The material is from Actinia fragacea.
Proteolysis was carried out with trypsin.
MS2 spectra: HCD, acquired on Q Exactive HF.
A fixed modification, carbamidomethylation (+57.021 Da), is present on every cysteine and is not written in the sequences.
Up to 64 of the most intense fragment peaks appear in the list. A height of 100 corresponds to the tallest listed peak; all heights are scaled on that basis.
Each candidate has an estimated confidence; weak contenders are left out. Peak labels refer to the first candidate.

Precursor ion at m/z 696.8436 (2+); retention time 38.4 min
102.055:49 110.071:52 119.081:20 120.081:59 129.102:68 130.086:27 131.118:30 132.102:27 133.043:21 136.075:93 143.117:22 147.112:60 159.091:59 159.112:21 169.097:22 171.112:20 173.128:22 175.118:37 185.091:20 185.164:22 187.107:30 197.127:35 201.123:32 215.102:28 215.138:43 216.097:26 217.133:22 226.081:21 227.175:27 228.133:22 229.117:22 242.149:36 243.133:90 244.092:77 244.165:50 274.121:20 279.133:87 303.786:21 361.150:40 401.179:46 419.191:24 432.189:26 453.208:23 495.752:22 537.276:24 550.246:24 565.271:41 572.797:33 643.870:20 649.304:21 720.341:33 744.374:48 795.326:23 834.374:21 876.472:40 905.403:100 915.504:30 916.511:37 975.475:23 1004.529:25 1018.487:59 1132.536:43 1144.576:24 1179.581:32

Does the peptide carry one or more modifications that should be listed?
No modification to report.

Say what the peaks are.
102.055 (immonium E), 110.071 (immonium H), 132.102 (y1), 187.107 (a2), 215.102 (b2), 243.133 (y2-H2O), 453.208 (b8 2+), 537.276 (a5), 565.271 (b5), 905.403 (b8), 1018.487 (b9), 1132.536 (b10)

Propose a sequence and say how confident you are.
- VDVNHPNEINEI | near certain, 99%

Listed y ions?
y1.

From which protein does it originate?
Aminopeptidase (LOC116295370, A0A6P8I2F1, Actinia tenebrosa), residues 447 to 458.

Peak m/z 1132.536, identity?
The peak at m/z 1132.536 belongs to b10, i.e. the first 10 residues (VDVNHPNEIN), charge 1+.

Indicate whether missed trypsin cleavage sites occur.
None.